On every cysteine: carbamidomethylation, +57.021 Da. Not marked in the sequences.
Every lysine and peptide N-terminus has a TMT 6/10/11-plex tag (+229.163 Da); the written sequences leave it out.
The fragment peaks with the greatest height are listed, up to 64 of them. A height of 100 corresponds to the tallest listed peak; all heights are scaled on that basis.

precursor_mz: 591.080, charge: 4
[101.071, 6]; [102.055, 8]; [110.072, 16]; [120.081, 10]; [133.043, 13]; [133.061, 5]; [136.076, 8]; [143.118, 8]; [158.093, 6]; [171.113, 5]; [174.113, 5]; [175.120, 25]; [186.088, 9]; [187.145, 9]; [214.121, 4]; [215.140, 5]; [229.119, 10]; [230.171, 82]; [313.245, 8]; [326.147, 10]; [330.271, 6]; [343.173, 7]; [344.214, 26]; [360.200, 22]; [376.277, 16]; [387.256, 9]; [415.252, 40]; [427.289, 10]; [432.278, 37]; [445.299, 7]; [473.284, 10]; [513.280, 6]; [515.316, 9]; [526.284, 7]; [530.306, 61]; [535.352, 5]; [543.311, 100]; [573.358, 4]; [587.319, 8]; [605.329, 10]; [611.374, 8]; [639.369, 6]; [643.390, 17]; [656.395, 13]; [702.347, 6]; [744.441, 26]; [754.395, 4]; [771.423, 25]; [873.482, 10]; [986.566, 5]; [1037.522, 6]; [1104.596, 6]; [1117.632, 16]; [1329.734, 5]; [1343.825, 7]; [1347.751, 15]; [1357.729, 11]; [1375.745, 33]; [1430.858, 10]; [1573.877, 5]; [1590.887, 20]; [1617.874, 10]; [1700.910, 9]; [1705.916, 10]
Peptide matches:
1. NAQLDCSKLETLGIGQR (confidence 0.99)
PTMs: only the fixed ones
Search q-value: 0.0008
Source protein: Methionine adenosyltransferase 2 subunit beta (MAT2B, Q9NZL9)
Taxon: Homo sapiens
Fragment matches:
- 101.07: imm(Q)
- 102.06: imm(E)
- 133.04: imm(C(cam))
- 143.12: int(LG-CO)
- 158.09: y1-NH3
- 171.11: int(LG)
- 175.12: y1
- 186.09: int(GQ)
- 187.15: int(TL-CO)
- 215.14: int(TL)
- 229.12: int(LD)
- 230.17: tag ion
- 343.17: y3-NH3
- 344.21: b1
- 360.20: y3
- 387.26: a2
- 415.25: b2
- 427.29: int(SK-H2O)
- 445.30: int(SK)
- 473.28: y4
- 513.28: y5-NH3
- 515.32: a3
- 526.28: b3-NH3
- 530.31: y5
- 543.31: b3
- 587.32: int(CSK-H2O)
- 605.33: int(CSK)
- 639.37: b4-NH3
- 643.39: y6
- 656.40: b4
- 744.44: y7
- 754.40: b5-NH3
- 771.42: b5
- 873.48: y8
- 986.57: y9
- 1343.83: y10
- 1347.75: a8
- 1357.73: b8-H2O
- 1375.75: b8
- 1430.86: y11
- 1590.89: y12
- 1617.87: b10
- 1700.91: b11-H2O
- 1705.92: y13

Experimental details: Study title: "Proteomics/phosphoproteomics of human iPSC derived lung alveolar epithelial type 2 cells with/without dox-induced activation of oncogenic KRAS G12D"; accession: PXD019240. Material from Homo sapiens was analysed. Recorded for this sample: strain: iPSC line with NKX2-1 GFP and SFTPC tdTomato reporters; material: iPSC-derived alveolar epithelial type 2 cells; genotype: doxycycline-inducible KRAS G12D in AAVS1; extract: whole proteome; tmt mix: doxycycline vs vehicle. Enzyme: trypsin. The mass spectrometer was Q Exactive HF-X. The software merged each recognised isotope cluster into one peak at charge 1.